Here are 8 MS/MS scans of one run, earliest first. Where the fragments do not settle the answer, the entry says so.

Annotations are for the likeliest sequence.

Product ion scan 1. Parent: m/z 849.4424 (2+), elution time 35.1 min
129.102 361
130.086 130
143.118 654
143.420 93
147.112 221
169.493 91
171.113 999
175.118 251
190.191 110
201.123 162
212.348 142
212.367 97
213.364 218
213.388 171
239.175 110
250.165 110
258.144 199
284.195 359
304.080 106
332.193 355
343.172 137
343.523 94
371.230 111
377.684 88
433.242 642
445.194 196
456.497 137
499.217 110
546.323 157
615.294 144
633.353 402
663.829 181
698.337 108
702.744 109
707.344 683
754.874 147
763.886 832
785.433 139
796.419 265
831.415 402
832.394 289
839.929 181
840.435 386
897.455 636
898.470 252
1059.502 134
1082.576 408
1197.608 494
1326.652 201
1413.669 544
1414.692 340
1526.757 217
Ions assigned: y1 at 147.112 | y3 at 332.193 | y4 at 433.242 | y5 at 546.323 | y6 at 633.353 | y7 at 796.419 | y8 at 897.455 | y10 at 1082.576 | y11 at 1197.608 | y12 at 1326.652 | y12 2+ at 663.829 | y13 at 1413.669 | y13 2+ at 707.344 | y14 at 1526.757 | y14 2+ at 763.886 | b2 at 171.113 | b3 at 284.195 | b4 at 371.230 | b6 at 615.294 | y1-H2O at 129.102 | y1-NH3 at 130.086 | y2-NH3 at 258.144 | y13-H2O 2+ at 698.337 | y14-H2O 2+ at 754.874 | a2 at 143.118 | parent-H2O 2+ at 839.929 | parent-NH3 2+ at 840.435 | internal-LS at 201.123 | internal-LSED at 445.194
Assignment: AVLSEDGKTYSITGQK isolated at M+1 (0.99)
Formula: C73H121N19O27

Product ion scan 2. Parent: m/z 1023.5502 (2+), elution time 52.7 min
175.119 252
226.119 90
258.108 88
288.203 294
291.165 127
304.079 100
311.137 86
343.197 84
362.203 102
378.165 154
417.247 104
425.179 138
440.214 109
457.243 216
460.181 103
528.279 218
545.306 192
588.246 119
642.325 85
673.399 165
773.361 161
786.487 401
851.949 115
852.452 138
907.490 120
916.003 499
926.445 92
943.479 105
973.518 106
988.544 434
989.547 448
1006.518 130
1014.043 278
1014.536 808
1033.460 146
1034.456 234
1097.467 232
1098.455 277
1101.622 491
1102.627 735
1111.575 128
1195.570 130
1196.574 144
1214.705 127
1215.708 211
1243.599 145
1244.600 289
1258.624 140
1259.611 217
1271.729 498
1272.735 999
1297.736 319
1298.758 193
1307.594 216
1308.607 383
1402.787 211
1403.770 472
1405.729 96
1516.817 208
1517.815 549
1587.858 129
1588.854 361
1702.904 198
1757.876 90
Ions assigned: y1 at 175.119 | y2 at 288.203 | y3 at 417.247 | y4 at 545.306 | y5 at 673.399 | y6 at 786.487 | y8 at 988.544 | y9 at 1101.622 | y10 at 1214.705 | y11 at 1271.729 | y12 at 1402.787 | y13 at 1516.817 | y14 at 1587.858 | b3 at 343.197 | b4 at 457.243 | b5 at 528.279 | b6 at 642.325 | b7 at 773.361 | b9 at 943.479 | b12 at 1258.624 | b4-NH3 at 440.214 | b9-NH3 at 926.445 | parent-NH3 2+ at 1014.043 | y8 iso1 at 989.547 | parent-NH3 2+ iso1 at 1014.536 | y9 iso1 at 1102.627 | y10 iso1 at 1215.708 | y11 iso1 at 1272.735 | y13 iso1 at 1517.815 | y14 iso1 at 1588.854
Assignment: VDKNANMGIISDIKQELR isolated at M+2 (0.70); else VDKNANMGLISDIKQELR isolated at M+2 (0.30)

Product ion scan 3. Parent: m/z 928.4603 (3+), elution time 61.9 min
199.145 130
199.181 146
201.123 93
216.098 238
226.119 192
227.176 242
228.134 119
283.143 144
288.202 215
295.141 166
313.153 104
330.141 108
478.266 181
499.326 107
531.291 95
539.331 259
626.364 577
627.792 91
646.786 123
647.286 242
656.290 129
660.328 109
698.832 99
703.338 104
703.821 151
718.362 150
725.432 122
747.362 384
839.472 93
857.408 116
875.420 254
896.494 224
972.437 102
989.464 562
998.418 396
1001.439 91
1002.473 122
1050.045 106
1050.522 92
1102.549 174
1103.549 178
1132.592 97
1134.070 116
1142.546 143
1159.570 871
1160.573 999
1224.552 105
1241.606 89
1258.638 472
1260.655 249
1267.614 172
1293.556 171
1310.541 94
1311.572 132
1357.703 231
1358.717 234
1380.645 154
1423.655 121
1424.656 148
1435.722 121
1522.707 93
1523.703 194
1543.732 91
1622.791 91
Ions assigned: y2 at 288.202 | y4 at 531.291 | y5 at 660.328 | y6 at 747.362 | y7 at 875.420 | y8 at 989.464 | y9 at 1102.549 | y10 at 1159.570 | y11 at 1258.638 | y12 at 1357.703 | b8 at 998.418 | b12 at 1423.655 | b13 at 1522.707 | y7-H2O at 857.408 | y8-NH3 at 972.437 | y10-NH3 at 1142.546 | y11-NH3 at 1241.606 | b11-H2O 2+ at 646.786 | b12-NH3 2+ at 703.821 | a2 at 283.143 | internal-VV at 199.145 | internal-SI at 201.123 | internal-SQ at 216.098 | internal-PQ at 226.119 | internal-IN at 228.134 | internal-PQS-H2O at 295.141 | internal-PQS at 313.153 | internal-NQS at 330.141 | b11-H2O 2+ iso1 at 647.286 | y9 iso1 at 1103.549 | y10 iso1 at 1160.573 | y12 iso1 at 1358.717 | b12 iso1 at 1424.656 | b13 iso1 at 1523.703
Assignment: FYSQFHGMPQSIVVGINQSENELR isolated at M+3 (0.99)
Formula: C123H186N34O38S

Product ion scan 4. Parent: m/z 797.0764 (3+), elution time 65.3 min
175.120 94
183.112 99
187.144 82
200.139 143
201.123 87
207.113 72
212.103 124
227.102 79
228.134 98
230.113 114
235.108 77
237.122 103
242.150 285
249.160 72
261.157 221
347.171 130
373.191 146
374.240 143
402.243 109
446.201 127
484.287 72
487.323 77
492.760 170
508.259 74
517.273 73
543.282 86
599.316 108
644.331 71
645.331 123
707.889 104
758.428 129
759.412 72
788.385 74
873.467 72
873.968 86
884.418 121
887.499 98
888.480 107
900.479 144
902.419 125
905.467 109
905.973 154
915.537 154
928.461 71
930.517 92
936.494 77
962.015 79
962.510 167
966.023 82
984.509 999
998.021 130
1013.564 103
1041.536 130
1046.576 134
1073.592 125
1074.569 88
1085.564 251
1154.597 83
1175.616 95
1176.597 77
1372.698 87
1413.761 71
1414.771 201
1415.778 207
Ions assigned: y1 at 175.120 | y3 at 402.243 | y4 at 517.273 | y5 at 645.331 | y6 at 758.428 | y8 at 984.509 | y8 2+ at 492.760 | y9 at 1085.564 | y9 2+ at 543.282 | y12 at 1372.698 | b2 at 228.134 | b6 at 644.331 | b8 at 788.385 | b9 at 902.419 | b9-H2O at 884.418 | a2 at 200.139
Assignment: QVTTDVSGNLSSLTPELQDINR isolated at M+2 (0.99)
Formula: C99H167N29O39

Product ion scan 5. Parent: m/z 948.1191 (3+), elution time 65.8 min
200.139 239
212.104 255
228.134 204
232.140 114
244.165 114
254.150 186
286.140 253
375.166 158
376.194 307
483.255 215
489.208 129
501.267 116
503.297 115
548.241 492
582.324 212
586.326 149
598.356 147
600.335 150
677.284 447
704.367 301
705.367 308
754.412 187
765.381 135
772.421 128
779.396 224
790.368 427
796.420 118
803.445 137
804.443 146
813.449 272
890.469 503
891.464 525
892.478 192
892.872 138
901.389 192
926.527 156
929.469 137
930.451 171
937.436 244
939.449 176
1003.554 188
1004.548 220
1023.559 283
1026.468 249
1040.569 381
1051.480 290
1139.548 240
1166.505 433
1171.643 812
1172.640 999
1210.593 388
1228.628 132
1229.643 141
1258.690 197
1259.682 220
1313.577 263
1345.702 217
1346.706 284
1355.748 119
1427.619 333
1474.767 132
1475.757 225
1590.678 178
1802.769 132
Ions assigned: y3 at 376.194 | y5 at 548.241 | y6 at 677.284 | y7 at 790.368 | y8 at 937.436 | y9 at 1051.480 | y10 at 1166.505 | y11 at 1313.577 | y12 at 1427.619 | y13 at 1590.678 | y15 2+ at 901.389 | b2 at 228.134 | b5 at 598.356 | b7 at 813.449 | b8 at 926.527 | b9 at 1040.569 | y15-NH3 2+ at 892.872 | b7-NH3 at 796.420 | a2 at 200.139 | internal-PNY at 375.166 | internal-NPNY at 489.208
Assignment: NIKIESQLNPNYNFDNFLEGDSNR isolated at M+1 (0.90); else NIKIESQLNPN(deam)YNFDNFLEGDSNR (0.05)
Formula: C123H185N35O43

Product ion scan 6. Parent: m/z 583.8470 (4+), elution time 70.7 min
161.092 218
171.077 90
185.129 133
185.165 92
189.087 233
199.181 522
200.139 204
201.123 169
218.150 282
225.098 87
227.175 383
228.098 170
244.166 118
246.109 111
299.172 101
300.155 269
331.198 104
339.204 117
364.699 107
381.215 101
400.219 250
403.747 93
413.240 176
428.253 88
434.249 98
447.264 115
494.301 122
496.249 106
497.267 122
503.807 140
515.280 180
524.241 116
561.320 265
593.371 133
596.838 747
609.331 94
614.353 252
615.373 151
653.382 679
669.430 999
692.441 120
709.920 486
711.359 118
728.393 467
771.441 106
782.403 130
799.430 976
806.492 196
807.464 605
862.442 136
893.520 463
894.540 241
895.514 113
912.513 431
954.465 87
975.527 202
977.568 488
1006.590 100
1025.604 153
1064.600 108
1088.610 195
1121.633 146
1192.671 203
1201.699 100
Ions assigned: y2 at 218.150 | y7 at 669.430 | y8 at 806.492 | y8 2+ at 403.747 | y9 at 893.520 | y9 2+ at 447.264 | y10 at 1006.590 | y10 2+ at 503.807 | y11 at 1121.633 | y11 2+ at 561.320 | y12 at 1192.671 | y12 2+ at 596.838 | y13 2+ at 653.382 | y14 2+ at 709.920 | b4 at 428.253 | b5 at 515.280 | b6 at 614.353 | b7 at 728.393 | b7 2+ at 364.699 | b8 at 799.430 | b8 2+ at 400.219 | b9 at 912.513 | b10 at 1025.604 | y2-H2O at 200.139 | y2-NH3 at 201.123 | b5-H2O at 497.267 | b7-NH3 at 711.359 | b8-NH3 at 782.403 | a8 at 771.441 | internal-IA at 185.129 | internal-IL-CO at 199.181 | internal-SH at 225.098 | internal-IL at 227.175 | internal-NAI at 299.172 | internal-IAD at 300.155 | internal-PAGL at 339.204 | internal-LLAD at 413.240
Assignment: KIADSVNAILLADISHPAGLIAK isolated at M+2 (0.99)
Formula: C105H180N28O31; Source protein: Serine hydroxymethyltransferase (glyA, A0ABY0U9V5)

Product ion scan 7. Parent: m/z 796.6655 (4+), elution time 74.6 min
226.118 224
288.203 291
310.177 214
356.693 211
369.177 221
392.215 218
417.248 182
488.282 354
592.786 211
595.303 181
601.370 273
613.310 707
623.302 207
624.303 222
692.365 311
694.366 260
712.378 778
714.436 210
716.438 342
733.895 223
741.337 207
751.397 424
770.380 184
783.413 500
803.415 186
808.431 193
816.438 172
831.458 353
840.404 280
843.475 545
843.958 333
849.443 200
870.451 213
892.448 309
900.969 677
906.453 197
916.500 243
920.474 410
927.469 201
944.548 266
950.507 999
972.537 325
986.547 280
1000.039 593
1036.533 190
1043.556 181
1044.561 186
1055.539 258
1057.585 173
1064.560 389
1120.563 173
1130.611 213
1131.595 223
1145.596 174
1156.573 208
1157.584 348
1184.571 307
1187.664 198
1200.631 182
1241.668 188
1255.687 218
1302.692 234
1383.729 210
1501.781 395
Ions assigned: y6 at 716.438 | y7 at 831.458 | y8 at 944.548 | y10 at 1187.664 | y11 at 1302.692 | y13 at 1501.781 | y13 2+ at 751.397 | y16 2+ at 900.969 | y17 2+ at 950.507 | y18 2+ at 1000.039 | y19 2+ at 1064.560 | b6 at 613.310 | b7 at 712.378 | b7 2+ at 356.693 | b8 at 783.413 | b8 2+ at 392.215 | b9 at 870.451 | b10 at 927.469 | b11 at 1055.539 | b12 at 1184.571 | b12 2+ at 592.786 | y16-NH3 2+ at 892.448 | b6-H2O at 595.303 | b7-H2O at 694.366 | a12 at 1156.573 | a12 iso1 at 1157.584
Assignment: HTVFGAVASGQEVVDAIAQDDKIDSLEIVR isolated at M+1 (0.99)
Formula: C138H224N38O48

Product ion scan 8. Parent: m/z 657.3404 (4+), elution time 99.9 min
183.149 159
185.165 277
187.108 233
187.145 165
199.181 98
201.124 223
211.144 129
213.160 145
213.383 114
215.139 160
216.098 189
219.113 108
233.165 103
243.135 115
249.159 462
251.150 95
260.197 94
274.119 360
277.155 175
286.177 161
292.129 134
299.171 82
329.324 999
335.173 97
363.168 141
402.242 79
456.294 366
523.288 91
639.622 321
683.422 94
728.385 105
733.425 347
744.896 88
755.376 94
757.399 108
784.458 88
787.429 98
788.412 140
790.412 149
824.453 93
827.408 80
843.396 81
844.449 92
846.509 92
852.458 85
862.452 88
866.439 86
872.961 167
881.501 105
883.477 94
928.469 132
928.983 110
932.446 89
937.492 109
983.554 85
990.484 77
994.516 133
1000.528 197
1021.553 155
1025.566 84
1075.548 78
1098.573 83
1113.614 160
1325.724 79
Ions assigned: y8 at 1025.566 | y14 2+ at 872.961 | y15 2+ at 937.492 | y17 2+ at 1075.548 | b3 at 292.129 | b4 at 363.168 | y15-H2O 2+ at 928.469 | y15-NH3 2+ at 928.983 | b3-H2O at 274.119 | a4 at 335.173
Assignment: GSFAIYLEPWHADIFDFLDLKK isolated at M+1 (0.85)
Formula: C128H181N27O33

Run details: The sample is from Maribacter sp. MAR_2009_72. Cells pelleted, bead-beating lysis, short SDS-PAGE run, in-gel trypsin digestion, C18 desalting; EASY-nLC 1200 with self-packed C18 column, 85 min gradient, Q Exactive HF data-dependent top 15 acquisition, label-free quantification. Conditions of this sample: strain: MAR_2009_72 (DSM 29384); material: cells; medium: HaHa_100V with 0.3 g/L casamino acids; treatment: galactose; dose: 2 g/L; time: harvest at OD600 0.25. Enzyme used for proteolysis: trypsin. Fragmentation: HCD; instrument: Q Exactive HF.